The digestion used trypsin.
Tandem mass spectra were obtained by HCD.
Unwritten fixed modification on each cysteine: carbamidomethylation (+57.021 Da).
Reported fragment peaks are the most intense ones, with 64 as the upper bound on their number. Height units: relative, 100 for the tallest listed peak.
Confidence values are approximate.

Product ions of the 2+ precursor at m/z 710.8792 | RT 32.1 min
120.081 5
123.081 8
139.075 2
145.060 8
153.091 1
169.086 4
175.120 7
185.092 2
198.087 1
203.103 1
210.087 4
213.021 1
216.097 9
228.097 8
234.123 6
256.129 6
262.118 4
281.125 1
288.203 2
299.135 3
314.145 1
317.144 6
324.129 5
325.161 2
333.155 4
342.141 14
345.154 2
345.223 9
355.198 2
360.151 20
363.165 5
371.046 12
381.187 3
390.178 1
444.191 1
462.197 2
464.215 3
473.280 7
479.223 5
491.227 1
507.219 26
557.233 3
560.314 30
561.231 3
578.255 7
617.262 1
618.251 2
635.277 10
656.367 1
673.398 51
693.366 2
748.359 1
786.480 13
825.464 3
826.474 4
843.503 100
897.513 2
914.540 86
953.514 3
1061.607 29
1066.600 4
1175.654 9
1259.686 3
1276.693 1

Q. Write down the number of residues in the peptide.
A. The peptide is 13 residues long.

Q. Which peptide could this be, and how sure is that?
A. (carb)-TTNFAGILSQGLR (very strong)

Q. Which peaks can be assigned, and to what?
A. 175.120 y1; 288.203 y2; 345.223 y3; 473.280 y4; 560.314 y5; 673.398 y6; 786.480 y7; 843.503 y8; 914.540 y9; 1061.607 y10; 1175.654 y11; 1276.693 y12; 145.060 b1; 360.151 b3; 507.219 b4; 578.255 b5; 635.277 b6; 748.359 b7; 656.367 y6-NH3; 826.474 y8-NH3; 897.513 y9-NH3; 228.097 b2-H2O; 342.141 b3-H2O; 561.231 b5-NH3; 617.262 b6-H2O; 618.251 b6-NH3; 479.223 a4; 198.087 internal TN-H2O; 216.097 internal TN; 234.123 internal NF-CO; 262.118 internal NF; 333.155 internal NFA; 345.154 internal TNF-H2O; 363.165 internal TNF; 390.178 internal NFAG; 120.081 Imm-F

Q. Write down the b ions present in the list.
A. b1, b3, b4, b5, b6 and b7.

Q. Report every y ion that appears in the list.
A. y1, y2, y3, y4, y5, y6, y7, y8, y9, y10, y11 and y12.

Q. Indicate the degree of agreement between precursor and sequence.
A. Computed m/z 710.8808, giving -2.2 ppm error.